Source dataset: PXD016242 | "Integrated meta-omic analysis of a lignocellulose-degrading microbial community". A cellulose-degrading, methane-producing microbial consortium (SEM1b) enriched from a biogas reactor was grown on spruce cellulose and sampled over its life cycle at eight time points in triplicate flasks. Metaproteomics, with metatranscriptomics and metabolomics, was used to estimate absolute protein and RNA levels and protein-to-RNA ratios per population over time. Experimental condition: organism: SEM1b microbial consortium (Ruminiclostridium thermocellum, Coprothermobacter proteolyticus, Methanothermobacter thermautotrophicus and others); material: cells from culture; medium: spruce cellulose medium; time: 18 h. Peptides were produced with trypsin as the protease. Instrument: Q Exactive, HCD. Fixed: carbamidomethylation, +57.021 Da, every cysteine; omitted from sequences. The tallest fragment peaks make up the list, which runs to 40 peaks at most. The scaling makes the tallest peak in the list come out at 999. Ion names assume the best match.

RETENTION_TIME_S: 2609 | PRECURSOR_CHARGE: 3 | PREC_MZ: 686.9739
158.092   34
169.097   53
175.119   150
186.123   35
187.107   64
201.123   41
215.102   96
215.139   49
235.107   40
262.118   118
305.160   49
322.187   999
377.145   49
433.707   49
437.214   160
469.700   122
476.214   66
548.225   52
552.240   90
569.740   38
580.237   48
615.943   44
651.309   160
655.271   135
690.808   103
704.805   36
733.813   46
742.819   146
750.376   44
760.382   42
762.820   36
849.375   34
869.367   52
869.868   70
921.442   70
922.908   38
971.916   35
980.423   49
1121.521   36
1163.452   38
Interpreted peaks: 175.119 = y(1) +R; 322.187 = y(2) +F; 437.214 = y(3) +D; 552.240 = y(4) +D; 651.309 = y(5) +V; 750.376 = y(6) +V; 921.442 = y(8) +GN; 1121.521 = y(10) +AE; 742.819 = y(13)²⁺ +PLD[+37.9469]; 849.375 = y(15)²⁺ +NV; 922.908 = y(16)²⁺ +F; 980.423 = y(17)²⁺ +D; 215.102 = b(2) +VD; 476.214 = b(4) +FN; 158.092 = y(1)-NH3; 305.160 = y(2)-NH3; 733.813 = y(13)-H2O²⁺; 971.916 = y(17)-NH3²⁺; 187.107 = a(2); 262.118 = internal FN; 377.145 = internal DFN
Putative IDs:
1) VDFNVPLDAEGNVVDDFR and a calcium ion in place of two protons (+37.947 Da), position not fixed by the fragments | 90%
Organism: Coprothermobacter proteolyticus